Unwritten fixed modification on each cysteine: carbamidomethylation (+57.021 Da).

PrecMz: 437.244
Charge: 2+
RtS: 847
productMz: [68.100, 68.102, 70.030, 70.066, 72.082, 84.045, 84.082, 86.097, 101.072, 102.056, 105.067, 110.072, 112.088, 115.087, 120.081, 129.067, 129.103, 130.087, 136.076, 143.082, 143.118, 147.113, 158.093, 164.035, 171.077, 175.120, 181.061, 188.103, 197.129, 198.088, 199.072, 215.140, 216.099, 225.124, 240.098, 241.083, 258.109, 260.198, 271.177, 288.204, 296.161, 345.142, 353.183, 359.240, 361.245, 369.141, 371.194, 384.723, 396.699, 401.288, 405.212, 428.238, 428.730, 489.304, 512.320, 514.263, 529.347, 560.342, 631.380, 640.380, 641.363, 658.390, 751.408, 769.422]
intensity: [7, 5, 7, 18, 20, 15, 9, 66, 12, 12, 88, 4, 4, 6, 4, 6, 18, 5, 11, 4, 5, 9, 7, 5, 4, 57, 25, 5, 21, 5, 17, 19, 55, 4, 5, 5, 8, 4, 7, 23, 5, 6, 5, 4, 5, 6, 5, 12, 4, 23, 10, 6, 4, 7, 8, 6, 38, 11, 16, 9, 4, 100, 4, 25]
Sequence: SQEQLIR
Confidence in the match: secure, 99%
Chemical formula: C36H64N12O13 | Bonds covered: 5 of 6 | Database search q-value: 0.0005 | From protein: Envoplakin (EVPL, Q92817) | Location: 1287-1293 | Taxon: Homo sapiens | Order taken from the database: S1-Q2
What each peak is: imm E-18 (84.045) | imm L/I (86.097) | imm Q (101.072) | imm E (102.056) | imm R-17 (112.088) | y1-17 (158.093) | y1 (175.120) | a2 (188.103) | b2-18 (198.088) | b2-17 (199.072) | b2 (216.099) | int(QE-18) (240.098) | int(QE) (258.109) | y2-17 (271.177) | y2 (288.204) | b3 (345.142) | int(EQL-18) (353.183) | int(EQL) (371.194) | y6-18(2+) (384.723) | y3 (401.288) | prec-18(2+) (428.238) | prec-17(2+) (428.730) | y4-17 (512.320) | y4 (529.347) | y5-18 (640.380) | y5-17 (641.363) | y5 (658.390) | y6-17 (769.422)

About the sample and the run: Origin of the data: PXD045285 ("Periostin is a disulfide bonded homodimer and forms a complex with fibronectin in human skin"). Material from Homo sapiens was analysed. Conditions of this sample: material: skin; fraction: lower gel band. The protein sample was treated with trypsin for digestion. Instrument: Orbitrap Eclipse, HCD.